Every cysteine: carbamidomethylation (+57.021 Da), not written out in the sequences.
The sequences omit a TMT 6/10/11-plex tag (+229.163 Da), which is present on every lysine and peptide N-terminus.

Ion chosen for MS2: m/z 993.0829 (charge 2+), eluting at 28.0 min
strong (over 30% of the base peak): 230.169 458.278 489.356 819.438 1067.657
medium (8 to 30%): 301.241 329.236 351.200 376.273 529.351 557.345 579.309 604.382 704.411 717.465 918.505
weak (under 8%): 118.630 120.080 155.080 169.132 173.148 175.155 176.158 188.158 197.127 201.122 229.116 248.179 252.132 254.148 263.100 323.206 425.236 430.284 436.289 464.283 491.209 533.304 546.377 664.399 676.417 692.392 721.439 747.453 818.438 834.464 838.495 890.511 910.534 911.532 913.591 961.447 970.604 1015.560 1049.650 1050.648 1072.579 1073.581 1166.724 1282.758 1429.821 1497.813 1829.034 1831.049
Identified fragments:
ion	m/z
y1 +K	376.273
y2 +L	489.356
y3 +D	604.382
y4 +L	717.465
y6 +PV	913.591
y7 +G	970.604
y8 +P	1067.657
y9 +V	1166.724
b1 +V	329.236
b2 +E	458.278
b3 +V	557.345
b4 +F	704.411
b5 +D	819.438
b6 +V	918.505
b7 +P	1015.560
b8 +G	1072.579
y8-H2O	1049.650
a1	301.241
a2	430.284
a3	529.351
a4	676.417
a6	890.511
int(PG)	155.080
int(VP-CO)	169.132
int(VP)	197.127
int(EV-CO)	201.122
int(EV)	229.116
int(PGP)	252.132
int(VPG)	254.148
int(FD)	263.100
int(VPGP)	351.200
int(PVLD)	425.236
int(PGPVL)	464.283
int(EVFD)	491.209
int(PGPVLD)	579.309
imm. F	120.080
cleaved tag	230.169
y8-H2O 13C	1050.648
b8 13C	1073.581
Top candidate: VEVFDVPGPVLDLK [0.99]
Elemental formula: C88[13C]8H155N17[15N]2O25 | Theoretical neutral mass: 1984.1651 Da | Precursor error: -7.0 ppm | Explained intensity: 89% | Bonds covered: 12 of 13 | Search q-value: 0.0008

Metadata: The digestion used trypsin. MS2 fragmentation method: HCD.